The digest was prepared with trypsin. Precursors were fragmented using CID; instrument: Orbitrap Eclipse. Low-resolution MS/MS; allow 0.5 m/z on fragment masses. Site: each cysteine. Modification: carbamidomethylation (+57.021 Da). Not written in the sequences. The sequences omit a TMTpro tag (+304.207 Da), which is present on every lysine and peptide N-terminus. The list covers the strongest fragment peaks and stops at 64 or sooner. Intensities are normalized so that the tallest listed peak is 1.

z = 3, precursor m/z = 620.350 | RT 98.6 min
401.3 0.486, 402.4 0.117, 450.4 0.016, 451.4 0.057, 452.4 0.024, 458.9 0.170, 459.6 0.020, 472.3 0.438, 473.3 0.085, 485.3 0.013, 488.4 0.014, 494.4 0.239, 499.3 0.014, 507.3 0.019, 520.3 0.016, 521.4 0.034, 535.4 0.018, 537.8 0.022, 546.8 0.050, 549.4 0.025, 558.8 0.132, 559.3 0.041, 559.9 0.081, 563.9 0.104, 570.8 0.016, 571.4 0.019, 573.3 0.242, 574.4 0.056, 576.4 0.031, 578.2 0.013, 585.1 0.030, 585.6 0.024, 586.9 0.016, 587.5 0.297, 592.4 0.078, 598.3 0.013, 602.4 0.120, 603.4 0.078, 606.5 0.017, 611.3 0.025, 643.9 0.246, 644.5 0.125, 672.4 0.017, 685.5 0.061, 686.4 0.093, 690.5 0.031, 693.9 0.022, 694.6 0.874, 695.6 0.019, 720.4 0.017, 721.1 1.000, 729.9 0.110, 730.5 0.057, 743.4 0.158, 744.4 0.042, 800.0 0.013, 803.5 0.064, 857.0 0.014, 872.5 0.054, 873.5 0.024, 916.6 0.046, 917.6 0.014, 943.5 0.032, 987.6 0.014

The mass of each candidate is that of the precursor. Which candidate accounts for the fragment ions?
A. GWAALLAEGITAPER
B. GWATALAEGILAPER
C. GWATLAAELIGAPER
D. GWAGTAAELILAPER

A. Count the b and y ions that match: 12 for A, 5 for B, 4 for C and 4 for D.

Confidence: high, 99%
Matched peaks: y3+ 401.3; y3+ isotope 402.4; b6++ 458.9; y4+ 472.3; y4+ isotope 473.3; b7++ 494.4; b8++ 558.8; y5+ 573.3; y5+ isotope 574.4; b9++ 587.5; b3-NH3+ 602.4; b10++ 643.9; b11-H2O++ 685.5; y6+ 686.4; b4+ 690.5; b11++ 694.6; b12-H2O++ 721.1; b12++ 729.9; y7+ 743.4; y7+ isotope 744.4; b5+ 803.5; y8+ 872.5; y8+ isotope 873.5; b6+ 916.6; b6+ isotope 917.6; y9+ 943.5; b7+ 987.6